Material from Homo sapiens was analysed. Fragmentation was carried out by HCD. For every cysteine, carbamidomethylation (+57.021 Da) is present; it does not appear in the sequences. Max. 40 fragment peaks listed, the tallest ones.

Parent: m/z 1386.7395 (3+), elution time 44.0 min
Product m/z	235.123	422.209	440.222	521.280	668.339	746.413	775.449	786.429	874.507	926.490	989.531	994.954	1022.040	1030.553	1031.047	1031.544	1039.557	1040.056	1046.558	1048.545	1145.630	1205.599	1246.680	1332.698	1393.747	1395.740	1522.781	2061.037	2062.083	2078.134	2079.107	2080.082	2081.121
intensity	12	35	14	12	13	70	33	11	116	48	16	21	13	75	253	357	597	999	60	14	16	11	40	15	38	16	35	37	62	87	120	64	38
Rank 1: AGRFVRYQFTPAFLRLRQVGATVEFTVGDKPVNNFR as its M+1 isotope (doubtful); or AGRFVRYQFTPAFLRLRQ(+0.98)VGATVEFTVGDKPVNNFR (doubtful); or AGRFVRYQ(+0.98)FTPAFLRLRQVGATVEFTVGDKPVNNFR (doubtful)
Labelled peaks (top candidate): 1040.056 = y19^2 iso1, 1039.557 = y19^2, 1031.544 = y19-NH3^2 iso1, 1031.047 = y19-NH3^2, 874.507 = y7, 1030.553 = y19-H2O^2, 746.413 = y6, 1046.558 = y9, 1246.680 = y11, 1393.747 = y12, 1522.781 = y13, 989.531 = y8, 1145.630 = y10